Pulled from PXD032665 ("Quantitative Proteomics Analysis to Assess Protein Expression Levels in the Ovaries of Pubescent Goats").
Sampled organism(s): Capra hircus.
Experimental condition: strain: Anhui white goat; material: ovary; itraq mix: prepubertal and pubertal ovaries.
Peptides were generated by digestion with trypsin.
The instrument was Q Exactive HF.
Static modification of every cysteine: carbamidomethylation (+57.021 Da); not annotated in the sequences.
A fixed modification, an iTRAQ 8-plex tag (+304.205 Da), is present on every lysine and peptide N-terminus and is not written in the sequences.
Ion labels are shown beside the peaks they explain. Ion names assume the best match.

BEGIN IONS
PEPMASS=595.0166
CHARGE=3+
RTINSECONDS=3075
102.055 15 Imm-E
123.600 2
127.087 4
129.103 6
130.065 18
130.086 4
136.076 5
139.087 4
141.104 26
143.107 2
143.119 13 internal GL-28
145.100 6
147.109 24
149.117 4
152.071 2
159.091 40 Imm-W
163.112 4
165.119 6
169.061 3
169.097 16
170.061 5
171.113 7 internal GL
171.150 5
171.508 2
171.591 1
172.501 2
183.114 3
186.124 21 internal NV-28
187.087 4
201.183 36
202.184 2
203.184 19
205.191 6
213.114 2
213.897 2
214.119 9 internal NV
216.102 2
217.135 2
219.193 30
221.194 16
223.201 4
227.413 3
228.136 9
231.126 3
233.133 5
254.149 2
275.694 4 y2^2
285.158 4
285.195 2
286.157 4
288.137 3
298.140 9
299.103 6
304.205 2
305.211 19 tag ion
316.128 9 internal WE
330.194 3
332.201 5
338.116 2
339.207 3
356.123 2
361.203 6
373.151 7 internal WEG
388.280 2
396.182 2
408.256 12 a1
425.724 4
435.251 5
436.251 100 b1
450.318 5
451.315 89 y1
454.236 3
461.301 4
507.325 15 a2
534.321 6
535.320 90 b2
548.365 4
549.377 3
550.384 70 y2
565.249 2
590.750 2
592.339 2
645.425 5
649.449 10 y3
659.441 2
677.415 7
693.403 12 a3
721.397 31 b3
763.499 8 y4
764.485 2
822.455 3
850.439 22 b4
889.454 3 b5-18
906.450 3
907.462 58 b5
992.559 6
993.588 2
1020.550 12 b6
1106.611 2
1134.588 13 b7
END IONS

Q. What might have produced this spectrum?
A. MVWEGLNVVK
ID confidence: very high